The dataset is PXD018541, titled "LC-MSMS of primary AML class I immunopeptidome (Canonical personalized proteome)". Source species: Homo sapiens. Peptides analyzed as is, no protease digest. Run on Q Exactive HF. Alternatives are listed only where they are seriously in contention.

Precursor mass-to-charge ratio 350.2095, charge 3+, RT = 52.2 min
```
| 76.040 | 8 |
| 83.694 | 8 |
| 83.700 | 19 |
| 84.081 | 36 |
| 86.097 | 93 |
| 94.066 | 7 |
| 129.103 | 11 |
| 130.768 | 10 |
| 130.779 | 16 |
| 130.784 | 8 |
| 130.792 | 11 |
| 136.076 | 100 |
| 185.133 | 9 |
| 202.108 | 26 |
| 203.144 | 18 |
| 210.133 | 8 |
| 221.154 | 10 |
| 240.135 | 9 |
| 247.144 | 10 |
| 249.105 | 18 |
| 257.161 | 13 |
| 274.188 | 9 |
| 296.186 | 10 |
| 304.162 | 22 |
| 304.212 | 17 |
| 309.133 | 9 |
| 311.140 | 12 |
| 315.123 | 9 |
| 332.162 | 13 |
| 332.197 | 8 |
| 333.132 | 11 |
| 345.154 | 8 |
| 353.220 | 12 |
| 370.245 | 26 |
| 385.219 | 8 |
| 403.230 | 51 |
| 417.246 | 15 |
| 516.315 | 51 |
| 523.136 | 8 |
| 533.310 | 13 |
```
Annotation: y2 +RV (274.19), y3 +E (403.23), y4 +L (516.32), b2 +KQ (257.16), b3 +L (370.25), b4 +Y (533.31), y3-H2O (385.22), b2-NH3 (240.14), b3-NH3 (353.22), imm(K-NH3) (84.08), imm(L/I) (86.10), imm(Y) (136.08)
Rank 1: KQLYLERV
Confidence: firm
PTMs: none | Formula: C48H81N13O13 | Calculated monoisotopic mass: 1047.6077 Da | Share of listed intensity explained: 55% | Species: Homo sapiens